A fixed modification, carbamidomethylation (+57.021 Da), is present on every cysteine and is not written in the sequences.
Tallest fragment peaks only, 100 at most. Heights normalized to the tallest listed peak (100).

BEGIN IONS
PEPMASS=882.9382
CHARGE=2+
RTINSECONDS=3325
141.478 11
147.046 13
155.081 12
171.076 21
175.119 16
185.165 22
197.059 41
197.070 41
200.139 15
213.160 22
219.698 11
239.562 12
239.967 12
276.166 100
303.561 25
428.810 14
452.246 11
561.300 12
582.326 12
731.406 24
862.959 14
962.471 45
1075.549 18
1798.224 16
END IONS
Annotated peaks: 175.119 is y1, 276.166 is y2, 561.300 is y5, 731.406 is y7, 962.471 is y9, 1075.549 is y10, 213.160 is b2, 185.165 is a2
Candidates, best first:
#1 LVSENM(+15.99)LCAGILGDTR (good, 90%)
Modified residues: oxidation on M6; Elemental formula: C72H125N21O26S2; Theoretical neutral mass: 1763.8546 Da; Precursor error: +4.1 ppm; Explained intensity: 48%; Bonds covered: 7 of 15; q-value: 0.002; Protein: Vitamin K-dependent protein C (PROC, Q28380); Species: Equus caballus; Precursor neutral mass: 1763.862 Da

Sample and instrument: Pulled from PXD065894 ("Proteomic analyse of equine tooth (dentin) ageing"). The origin of the sample is Equus caballus. Experimental condition: material: dentin. Protease for the digest: trypsin. Spectra were acquired on Q Exactive HF.